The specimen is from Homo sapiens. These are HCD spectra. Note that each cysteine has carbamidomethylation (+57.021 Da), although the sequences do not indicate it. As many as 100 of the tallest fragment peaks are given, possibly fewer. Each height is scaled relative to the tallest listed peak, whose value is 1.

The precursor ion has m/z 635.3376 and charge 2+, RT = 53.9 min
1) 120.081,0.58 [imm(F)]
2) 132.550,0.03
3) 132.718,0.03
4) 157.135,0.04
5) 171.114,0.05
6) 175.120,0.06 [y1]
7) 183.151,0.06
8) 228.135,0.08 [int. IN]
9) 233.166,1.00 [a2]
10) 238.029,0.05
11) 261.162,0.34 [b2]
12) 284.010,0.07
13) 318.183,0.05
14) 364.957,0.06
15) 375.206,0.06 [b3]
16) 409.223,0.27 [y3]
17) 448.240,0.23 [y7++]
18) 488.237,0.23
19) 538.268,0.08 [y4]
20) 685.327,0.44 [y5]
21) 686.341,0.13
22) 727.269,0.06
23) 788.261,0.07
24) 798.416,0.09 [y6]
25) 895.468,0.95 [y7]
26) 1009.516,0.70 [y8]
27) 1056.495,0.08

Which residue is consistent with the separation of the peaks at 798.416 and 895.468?
Observed 97.052, residue mass 97.053, matched to proline (P).

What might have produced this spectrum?
* FINPIFEFSR [confident, 99%]

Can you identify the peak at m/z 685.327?
m/z 685.327, ion y5, the last 5 residues (FEFSR), charge 1+.

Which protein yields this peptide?
Oxysterols receptor LXR-alpha (NR1H3, Q13133), residues 335 to 344 (other genes whose proteins hold it: 1).

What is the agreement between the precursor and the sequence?
From the calculated m/z, 635.3350, an error of +4.2 ppm follows.

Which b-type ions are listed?
b2 and b3.